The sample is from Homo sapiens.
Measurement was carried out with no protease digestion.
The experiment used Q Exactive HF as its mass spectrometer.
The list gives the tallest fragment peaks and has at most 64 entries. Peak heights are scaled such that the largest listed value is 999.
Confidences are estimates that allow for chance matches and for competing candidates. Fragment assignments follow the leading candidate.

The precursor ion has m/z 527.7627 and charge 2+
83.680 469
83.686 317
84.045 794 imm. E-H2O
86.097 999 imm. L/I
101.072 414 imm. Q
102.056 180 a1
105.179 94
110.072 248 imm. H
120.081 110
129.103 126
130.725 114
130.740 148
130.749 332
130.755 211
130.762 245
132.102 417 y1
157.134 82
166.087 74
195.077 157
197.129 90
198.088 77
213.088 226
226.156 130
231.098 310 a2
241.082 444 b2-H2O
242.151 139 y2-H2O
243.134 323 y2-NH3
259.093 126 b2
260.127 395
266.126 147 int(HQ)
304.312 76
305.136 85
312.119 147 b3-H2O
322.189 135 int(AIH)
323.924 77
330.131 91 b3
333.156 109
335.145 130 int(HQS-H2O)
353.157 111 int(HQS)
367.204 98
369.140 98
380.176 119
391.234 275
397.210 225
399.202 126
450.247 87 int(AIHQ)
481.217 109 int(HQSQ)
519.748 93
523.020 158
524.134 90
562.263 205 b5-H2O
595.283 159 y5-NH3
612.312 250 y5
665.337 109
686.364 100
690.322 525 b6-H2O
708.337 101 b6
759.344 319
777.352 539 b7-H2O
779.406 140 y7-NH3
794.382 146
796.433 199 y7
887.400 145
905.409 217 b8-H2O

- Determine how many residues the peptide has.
  It has 9 residues.

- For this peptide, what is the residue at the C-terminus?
  It is leucine or isoleucine (L/I).

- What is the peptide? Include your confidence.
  {"EEAIHQSQL": 0.99}

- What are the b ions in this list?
  b2, b3 and b6.

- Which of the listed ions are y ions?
  y1, y5 and y7.